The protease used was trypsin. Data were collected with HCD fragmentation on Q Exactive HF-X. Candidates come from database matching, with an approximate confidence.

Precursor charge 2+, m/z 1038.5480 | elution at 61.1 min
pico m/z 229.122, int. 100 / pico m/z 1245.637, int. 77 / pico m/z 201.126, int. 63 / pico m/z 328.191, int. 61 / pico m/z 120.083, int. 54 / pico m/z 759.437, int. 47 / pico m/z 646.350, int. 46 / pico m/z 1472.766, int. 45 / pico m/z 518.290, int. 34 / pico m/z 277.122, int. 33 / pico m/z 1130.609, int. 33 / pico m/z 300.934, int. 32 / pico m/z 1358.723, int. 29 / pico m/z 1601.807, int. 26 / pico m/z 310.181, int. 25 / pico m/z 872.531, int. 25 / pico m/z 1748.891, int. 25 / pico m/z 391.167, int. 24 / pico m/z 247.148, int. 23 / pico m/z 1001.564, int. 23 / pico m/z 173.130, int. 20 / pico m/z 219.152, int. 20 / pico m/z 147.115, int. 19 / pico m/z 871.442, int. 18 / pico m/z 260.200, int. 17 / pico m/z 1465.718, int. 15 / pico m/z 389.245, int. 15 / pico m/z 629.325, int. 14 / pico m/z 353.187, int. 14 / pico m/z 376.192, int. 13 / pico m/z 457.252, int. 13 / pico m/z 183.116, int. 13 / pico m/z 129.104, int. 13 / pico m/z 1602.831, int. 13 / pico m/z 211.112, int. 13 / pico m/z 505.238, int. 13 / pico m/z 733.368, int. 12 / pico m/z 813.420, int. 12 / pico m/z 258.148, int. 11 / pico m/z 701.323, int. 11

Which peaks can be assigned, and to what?
229.122 is b2; 1245.637 is y10; 201.126 is a2; 328.191 is b3; 120.083 is immonium F; 759.437 is y6; 646.350 is y5; 1472.766 is y12; 518.290 is y4; 277.122 is int(FE); 1130.609 is y9; 1358.723 is y11; 1601.807 is y13; 310.181 is b3-H2O; 1748.891 is y14; 391.167 is int(FEN); 247.148 is int(VF); 1001.564 is y8; 219.152 is int(VF-CO); 147.115 is y1; 260.200 is y2; 389.245 is y3; 629.325 is y5-NH3; 376.192 is int(VFE); 457.252 is b4-H2O; 129.104 is y1-H2O; 211.112 is b2-H2O; 813.420 is b7-H2O; 701.323 is b6-NH3

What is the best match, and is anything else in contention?
EVVFENLDEELLQEELK
P(correct): 90%

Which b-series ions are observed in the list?
b2 and b3.